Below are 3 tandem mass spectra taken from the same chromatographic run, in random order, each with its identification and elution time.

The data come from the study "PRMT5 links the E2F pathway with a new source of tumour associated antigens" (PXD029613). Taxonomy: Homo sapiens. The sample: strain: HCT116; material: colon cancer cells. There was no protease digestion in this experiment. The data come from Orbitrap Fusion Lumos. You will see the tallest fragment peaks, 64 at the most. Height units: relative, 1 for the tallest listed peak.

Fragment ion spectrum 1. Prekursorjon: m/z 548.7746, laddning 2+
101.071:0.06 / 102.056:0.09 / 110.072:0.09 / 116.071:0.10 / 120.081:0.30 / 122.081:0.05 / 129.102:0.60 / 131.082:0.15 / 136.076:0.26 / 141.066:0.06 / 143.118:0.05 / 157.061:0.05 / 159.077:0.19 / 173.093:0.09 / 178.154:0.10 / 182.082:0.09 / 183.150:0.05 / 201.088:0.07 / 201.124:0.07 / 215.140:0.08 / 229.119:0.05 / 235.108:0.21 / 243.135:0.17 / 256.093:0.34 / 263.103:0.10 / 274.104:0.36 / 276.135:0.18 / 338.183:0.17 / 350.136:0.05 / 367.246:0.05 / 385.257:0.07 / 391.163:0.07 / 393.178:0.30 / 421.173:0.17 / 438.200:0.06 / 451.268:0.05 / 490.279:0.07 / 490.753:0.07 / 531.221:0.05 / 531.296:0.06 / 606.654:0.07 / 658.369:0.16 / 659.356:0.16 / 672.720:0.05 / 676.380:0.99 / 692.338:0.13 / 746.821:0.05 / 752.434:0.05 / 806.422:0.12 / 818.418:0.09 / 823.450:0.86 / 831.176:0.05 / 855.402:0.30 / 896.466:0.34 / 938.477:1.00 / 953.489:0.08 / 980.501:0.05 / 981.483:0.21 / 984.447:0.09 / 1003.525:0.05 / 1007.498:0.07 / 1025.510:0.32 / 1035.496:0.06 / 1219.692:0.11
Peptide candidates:
  ASDFQPLRY, 99%
Peak assignments: 182.08 (y1); 338.18 (y2); 451.27 (y3); 676.38 (y5); 823.45 (y6); 938.48 (y7); 1025.51 (y8); 159.08 (b2); 274.10 (b3); 421.17 (b4); 531.30 (y4-NH3); 659.36 (y5-NH3); 806.42 (y6-NH3); 1007.50 (y8-H2O); 141.07 (b2-H2O); 256.09 (b3-H2O); 531.22 (b5-H2O); 131.08 (a2); 393.18 (a4); 235.11 (int DF-CO); 263.10 (int DF); 276.14 (int FQ); 350.14 (int SDF); 367.25 (int PLR); 391.16 (int DFQ); 101.07 (imm. Q); 120.08 (imm. F); 136.08 (imm. Y)
RT: 55.4 min

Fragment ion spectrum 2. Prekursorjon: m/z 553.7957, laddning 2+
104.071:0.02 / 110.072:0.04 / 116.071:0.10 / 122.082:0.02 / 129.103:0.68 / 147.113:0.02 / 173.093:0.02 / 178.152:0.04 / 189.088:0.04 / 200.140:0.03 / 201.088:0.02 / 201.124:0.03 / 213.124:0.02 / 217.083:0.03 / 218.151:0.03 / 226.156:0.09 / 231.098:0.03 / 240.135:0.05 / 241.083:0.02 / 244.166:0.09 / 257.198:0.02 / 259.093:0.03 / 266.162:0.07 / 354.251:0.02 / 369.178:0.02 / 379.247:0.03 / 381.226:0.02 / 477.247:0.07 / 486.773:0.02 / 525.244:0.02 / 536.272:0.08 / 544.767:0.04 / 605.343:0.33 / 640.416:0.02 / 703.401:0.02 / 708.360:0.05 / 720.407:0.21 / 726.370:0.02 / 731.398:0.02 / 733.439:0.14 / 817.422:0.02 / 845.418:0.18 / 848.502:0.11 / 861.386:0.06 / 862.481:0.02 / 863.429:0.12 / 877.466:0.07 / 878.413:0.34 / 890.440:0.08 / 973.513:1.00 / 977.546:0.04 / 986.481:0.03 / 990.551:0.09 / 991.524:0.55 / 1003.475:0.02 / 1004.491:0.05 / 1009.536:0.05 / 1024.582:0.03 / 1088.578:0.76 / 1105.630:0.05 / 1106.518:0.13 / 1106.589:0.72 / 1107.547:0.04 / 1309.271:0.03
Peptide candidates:
  EEKPEIHKP, 99%
Peak assignments: 116.07 (y1); 244.17 (y2); 381.23 (y3); 720.41 (y6); 848.50 (y7); 977.55 (y8); 259.09 (b2); 726.37 (b6); 863.43 (b7); 991.52 (b8); 226.16 (y2-H2O); 605.34 (y5-H2O); 241.08 (b2-H2O); 369.18 (b3-H2O); 708.36 (b6-H2O); 845.42 (b7-H2O); 973.51 (b8-H2O); 231.10 (a2); 1106.59 (parent); 266.16 (int HK); 379.25 (int IHK); 477.25 (int PEIH); 110.07 (imm. H)
RT: 25.6 min

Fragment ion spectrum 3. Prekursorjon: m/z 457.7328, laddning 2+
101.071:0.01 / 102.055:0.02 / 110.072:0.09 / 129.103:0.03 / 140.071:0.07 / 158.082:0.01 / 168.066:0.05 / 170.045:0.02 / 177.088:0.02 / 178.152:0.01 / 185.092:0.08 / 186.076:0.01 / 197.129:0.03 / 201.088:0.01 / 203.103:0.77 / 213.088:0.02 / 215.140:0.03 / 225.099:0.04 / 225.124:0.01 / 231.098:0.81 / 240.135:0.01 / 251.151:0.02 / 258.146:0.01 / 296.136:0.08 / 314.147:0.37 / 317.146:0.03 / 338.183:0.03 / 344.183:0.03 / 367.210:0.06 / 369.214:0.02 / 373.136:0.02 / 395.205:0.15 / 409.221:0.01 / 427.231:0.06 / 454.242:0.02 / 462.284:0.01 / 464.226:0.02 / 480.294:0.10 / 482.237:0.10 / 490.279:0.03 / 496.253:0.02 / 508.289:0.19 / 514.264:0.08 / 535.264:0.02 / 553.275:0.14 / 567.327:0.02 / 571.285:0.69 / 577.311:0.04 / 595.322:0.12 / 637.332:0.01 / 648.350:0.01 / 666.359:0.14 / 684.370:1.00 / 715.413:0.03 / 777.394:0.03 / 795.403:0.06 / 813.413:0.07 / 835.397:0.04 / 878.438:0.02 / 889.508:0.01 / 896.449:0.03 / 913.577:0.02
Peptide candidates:
  TEIGSIHSA, 99%
Peak assignments: 177.09 (y2); 314.15 (y3); 427.23 (y4); 514.26 (y5); 571.29 (y6); 684.37 (y7); 813.41 (y8); 231.10 (b2); 344.18 (b3); 296.14 (y3-H2O); 409.22 (y4-H2O); 496.25 (y5-H2O); 553.28 (y6-H2O); 666.36 (y7-H2O); 795.40 (y8-H2O); 213.09 (b2-H2O); 203.10 (a2); 225.10 (int HS); 240.14 (int IGS-H2O); 251.15 (int IH); 258.15 (int IGS); 338.18 (int SIH); 395.21 (int GSIH); 102.06 (imm. E); 110.07 (imm. H)
RT: 36.5 min